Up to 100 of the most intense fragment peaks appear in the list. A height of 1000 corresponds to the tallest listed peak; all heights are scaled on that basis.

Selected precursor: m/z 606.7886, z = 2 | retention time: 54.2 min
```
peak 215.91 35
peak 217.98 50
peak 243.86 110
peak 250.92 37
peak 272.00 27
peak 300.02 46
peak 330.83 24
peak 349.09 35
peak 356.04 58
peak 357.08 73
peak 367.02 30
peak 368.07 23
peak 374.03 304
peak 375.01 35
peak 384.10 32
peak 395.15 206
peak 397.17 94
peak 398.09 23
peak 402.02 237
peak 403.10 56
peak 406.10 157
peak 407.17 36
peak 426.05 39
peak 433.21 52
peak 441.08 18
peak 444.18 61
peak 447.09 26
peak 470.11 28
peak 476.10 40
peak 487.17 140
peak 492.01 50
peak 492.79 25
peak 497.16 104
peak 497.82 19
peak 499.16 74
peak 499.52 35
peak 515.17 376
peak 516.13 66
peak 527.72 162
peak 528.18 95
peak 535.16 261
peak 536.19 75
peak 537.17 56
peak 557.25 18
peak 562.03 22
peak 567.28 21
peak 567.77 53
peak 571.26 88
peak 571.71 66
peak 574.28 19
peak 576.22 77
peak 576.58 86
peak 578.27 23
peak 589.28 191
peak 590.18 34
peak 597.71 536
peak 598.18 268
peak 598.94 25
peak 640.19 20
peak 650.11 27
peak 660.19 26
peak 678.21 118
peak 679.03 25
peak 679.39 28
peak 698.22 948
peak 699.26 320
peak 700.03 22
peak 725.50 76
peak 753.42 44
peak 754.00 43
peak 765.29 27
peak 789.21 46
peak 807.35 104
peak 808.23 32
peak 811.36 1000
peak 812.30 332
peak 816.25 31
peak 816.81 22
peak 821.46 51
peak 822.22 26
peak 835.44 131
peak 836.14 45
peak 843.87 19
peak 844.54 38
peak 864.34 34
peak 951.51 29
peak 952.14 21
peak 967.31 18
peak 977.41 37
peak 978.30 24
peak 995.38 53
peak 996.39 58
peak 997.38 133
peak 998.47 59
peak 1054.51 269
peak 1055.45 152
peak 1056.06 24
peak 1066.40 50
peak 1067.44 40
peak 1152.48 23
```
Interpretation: ASGWLYEGMAK [99%]
Modified residues: none; Monoisotopic mass: 1211.5645 Da; Precursor error: -1.5 ppm; Explained intensity: 69%; Backbone bonds with an ion: 10 of 10; Order not shown by the fragments: none
Identified fragments: 217.98 -> y2, 349.09 -> y3, 406.10 -> y4, 535.16 -> y5, 698.22 -> y6, 811.36 -> y7, 997.38 -> y8, 1054.51 -> y9, 527.72 -> y9++, 571.26 -> y10++, 215.91 -> b3, 402.02 -> b4, 515.17 -> b5, 678.21 -> b6, 807.35 -> b7, 864.34 -> b8, 995.38 -> b9, 1066.40 -> b10, 397.17 -> y7-H2O++, 384.10 -> b4-H2O, 497.16 -> b5-H2O, 660.19 -> b6-H2O, 789.21 -> b7-H2O, 977.41 -> b9-H2O, 374.03 -> a4, 487.17 -> a5, 597.71 -> precursor-H2O++, 403.10 -> b4 iso1, 407.17 -> y4 iso1, 516.13 -> b5 iso1, 536.19 -> y5 iso1, 679.03 -> b6 iso1, 699.26 -> y6 iso1, 808.23 -> b7 iso1, 812.30 -> y7 iso1, 978.30 -> b9-H2O iso1, 998.47 -> y8 iso1, 1055.45 -> y9 iso1, 1067.44 -> b10 iso1

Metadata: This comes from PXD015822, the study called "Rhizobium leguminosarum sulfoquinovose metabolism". Organism: Rhizobium cf. leguminosarum. Sample details: material: whole cell lysate; treatment: sulfoquinovose. Proteins were proteolysed with trypsin. Instrument and fragmentation method: LTQ Orbitrap Elite, CID. The fragment scans are low resolution (about ±0.5 m/z).